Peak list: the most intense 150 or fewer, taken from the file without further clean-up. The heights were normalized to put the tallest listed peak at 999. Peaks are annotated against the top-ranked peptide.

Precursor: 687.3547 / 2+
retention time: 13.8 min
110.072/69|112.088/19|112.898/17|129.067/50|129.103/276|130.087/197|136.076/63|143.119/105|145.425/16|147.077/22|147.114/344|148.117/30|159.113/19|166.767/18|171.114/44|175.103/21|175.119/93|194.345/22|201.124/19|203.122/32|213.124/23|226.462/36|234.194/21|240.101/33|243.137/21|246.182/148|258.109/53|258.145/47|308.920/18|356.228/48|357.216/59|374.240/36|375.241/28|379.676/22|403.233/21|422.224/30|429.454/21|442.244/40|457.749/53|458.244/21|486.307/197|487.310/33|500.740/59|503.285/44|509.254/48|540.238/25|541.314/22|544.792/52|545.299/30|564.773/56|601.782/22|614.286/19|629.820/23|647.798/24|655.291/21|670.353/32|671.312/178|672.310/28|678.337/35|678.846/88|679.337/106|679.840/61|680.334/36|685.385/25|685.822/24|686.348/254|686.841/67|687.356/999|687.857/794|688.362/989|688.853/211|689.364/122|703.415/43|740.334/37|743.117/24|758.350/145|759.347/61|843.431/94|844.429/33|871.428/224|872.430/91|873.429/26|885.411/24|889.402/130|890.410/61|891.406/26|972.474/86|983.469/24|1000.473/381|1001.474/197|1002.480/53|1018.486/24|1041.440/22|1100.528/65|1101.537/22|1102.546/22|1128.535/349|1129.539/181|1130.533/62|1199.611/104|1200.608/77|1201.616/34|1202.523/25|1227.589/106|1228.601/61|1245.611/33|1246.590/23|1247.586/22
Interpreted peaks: prec++ = 687.356 | prec++ 13C2 = 688.362 | prec++ 13C = 687.857 | b9 = 1000.473 | b10 = 1128.535 | y1 = 147.114 | y1-H2O = 129.103 | b8 = 871.428 | b9 13C = 1001.474 | y1-NH3 = 130.087 | b10 13C = 1129.539 | b6 = 671.312 | y2 = 246.182 | b7 = 758.350 | b11 = 1227.589 | a2 = 143.119 | a11 = 1199.611 | a8 = 843.431 | b8 13C = 872.430 | prec-NH3++ = 678.846 | a9 = 972.474 | a11 13C = 1200.608 | b10 13C2 = 1130.533 | b7 13C = 759.347 | b11 13C = 1228.601 | b9++ = 500.740 | y3-NH3 = 357.216 | b10++ = 564.773 | b9 13C2 = 1002.480 | EQ internal = 258.109 | y9++ = 544.792 | y3-H2O = 356.228 | a3 = 258.145 | b2 = 171.114 | y4 = 503.285 | b4 = 442.244 | b7-H2O = 740.334 | y3 = 374.240 | a11 13C2 = 1201.616 | EQ-H2O internal = 240.101 | a8 13C = 844.429 | y9++ 13C = 545.299 | y1 13C = 148.117 | b6 13C = 672.310 | b8 13C2 = 873.429 | y6-H2O = 685.385 | b7++ = 379.676 | IE internal = 243.137 | immonium R-NH3 = 112.088 | SI internal = 201.124
Candidate: VADRNDSIEQVK
Match probability: 0.99
Modifications: none
Formula: C56H96N18O22
Theoretical neutral mass: 1372.6947 Da
Share of listed intensity explained: 73%
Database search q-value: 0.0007

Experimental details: The sample was digested using trypsin. MS2 fragmentation method: HCD.